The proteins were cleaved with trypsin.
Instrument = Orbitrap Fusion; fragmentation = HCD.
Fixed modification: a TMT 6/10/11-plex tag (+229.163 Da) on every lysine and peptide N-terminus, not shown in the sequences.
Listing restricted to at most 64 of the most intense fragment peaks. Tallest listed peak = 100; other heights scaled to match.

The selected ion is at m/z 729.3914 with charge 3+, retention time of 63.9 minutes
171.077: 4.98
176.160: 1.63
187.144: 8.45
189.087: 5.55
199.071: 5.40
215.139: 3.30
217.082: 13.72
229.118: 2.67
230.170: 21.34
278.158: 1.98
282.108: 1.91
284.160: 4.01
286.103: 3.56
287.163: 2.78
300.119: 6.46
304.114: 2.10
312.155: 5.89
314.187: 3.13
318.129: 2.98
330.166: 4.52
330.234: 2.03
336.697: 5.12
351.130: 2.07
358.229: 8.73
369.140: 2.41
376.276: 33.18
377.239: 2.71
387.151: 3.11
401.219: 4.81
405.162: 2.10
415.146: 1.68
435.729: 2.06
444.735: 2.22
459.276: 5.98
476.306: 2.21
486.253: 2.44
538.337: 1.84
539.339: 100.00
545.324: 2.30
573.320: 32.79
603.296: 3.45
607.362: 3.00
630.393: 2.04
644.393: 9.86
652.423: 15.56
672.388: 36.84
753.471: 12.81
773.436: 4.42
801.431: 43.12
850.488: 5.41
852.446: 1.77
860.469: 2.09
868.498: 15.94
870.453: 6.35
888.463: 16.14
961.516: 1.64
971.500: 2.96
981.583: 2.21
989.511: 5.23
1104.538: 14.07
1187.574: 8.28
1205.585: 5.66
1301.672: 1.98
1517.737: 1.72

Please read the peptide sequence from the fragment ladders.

With a charge of 3+, the precursor at m/z 729.3914 amounts to 2185.152 Da as a neutral molecule.

Reading the y ions from the C-terminus, with water plus a proton (19.018) as the start:
y1 376.276: +357.258 = K(+229.16)
y2 539.339: +163.063 = Y
y3 652.423: +113.084 = L/I
y4 753.471: +101.048 = T
y5 868.498: +115.027 = D
y6 981.583: +113.085 = L/I
From the final y ion to the full peptide (MH+): 1204.58 = a gap of unknown composition

b series, N-terminal end first, starting from the mass of a proton (1.007):
b1 358.229: +357.222 = Q with the terminal +229.16
b2 459.276: +101.047 = T
b3 573.320: +114.044 = N
b4 672.388: +99.068 = V
b5 801.431: +129.043 = E
b6 888.463: +87.032 = S
b7 989.511: +101.048 = T
b8 1104.538: +115.027 = D
b9 1205.585: +101.047 = T

The peptide in the match is QTNVESTDTLDTIYK, at 2185.152 Da by calculation. Telling L from I takes more than these masses.

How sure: high, 99%
Labelled peaks: 376.28 = y(1); 539.34 = y(2); 652.42 = y(3); 753.47 = y(4); 377.24 = y(4)++; 868.50 = y(5); 981.58 = y(6); 358.23 = b(1); 459.28 = b(2); 573.32 = b(3); 672.39 = b(4); 801.43 = b(5); 888.46 = b(6); 989.51 = b(7); 1104.54 = b(8); 1205.59 = b(9); 850.49 = y(5)-H2O; 870.45 = b(6)-H2O; 971.50 = b(7)-H2O; 1187.57 = b(9)-H2O; 330.23 = a(1); 545.32 = a(3); 644.39 = a(4); 773.44 = a(5); 860.47 = a(6); 961.52 = a(7); 171.08 = ST-H2O internal; 187.14 = TL-CO internal; 189.09 = ST internal; 199.07 = ES-H2O internal; 215.14 = TL internal; 217.08 = ES internal; 229.12 = VE internal; 286.10 = STD-H2O internal; 300.12 = EST-H2O internal; 304.11 = STD internal; 312.16 = DTL-H2O internal; 318.13 = EST internal; 330.17 = DTL internal; 405.16 = STDT internal; 230.17 = whole tag